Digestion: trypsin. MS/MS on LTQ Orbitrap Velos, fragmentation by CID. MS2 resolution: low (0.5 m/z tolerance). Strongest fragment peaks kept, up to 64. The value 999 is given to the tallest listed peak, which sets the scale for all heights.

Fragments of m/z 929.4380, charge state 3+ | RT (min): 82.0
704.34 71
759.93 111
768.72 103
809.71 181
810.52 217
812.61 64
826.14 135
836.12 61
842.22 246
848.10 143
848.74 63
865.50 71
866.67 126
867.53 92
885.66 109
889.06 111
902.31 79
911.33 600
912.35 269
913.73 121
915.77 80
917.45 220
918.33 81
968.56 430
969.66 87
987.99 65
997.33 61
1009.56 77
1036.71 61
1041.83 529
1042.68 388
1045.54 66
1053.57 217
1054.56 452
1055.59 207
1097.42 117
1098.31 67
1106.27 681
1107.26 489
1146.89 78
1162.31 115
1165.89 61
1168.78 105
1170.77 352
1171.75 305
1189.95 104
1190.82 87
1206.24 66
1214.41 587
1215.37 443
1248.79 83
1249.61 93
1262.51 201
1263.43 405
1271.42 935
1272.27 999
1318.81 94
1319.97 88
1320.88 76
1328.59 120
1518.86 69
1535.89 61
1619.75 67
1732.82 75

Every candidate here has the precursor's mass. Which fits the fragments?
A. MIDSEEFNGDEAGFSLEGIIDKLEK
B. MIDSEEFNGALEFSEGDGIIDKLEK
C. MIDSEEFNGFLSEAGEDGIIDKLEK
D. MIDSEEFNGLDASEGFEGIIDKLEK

The peptide is MIDSEEFNGLDASEGFEGIIDKLEK (D).

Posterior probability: 99%
Fragment annotation: 1271.42 y23++, 1106.27 y20++, 911.33 y17++, 1214.41 y22++, 1041.83 y19++, 1170.77 y21++, 848.10 y23+++, 826.14 y15++, 1328.59 y24++, 768.72 y14++, 1248.79 y11, 915.77 y8, 1518.86 y14-NH3, 1535.89 y14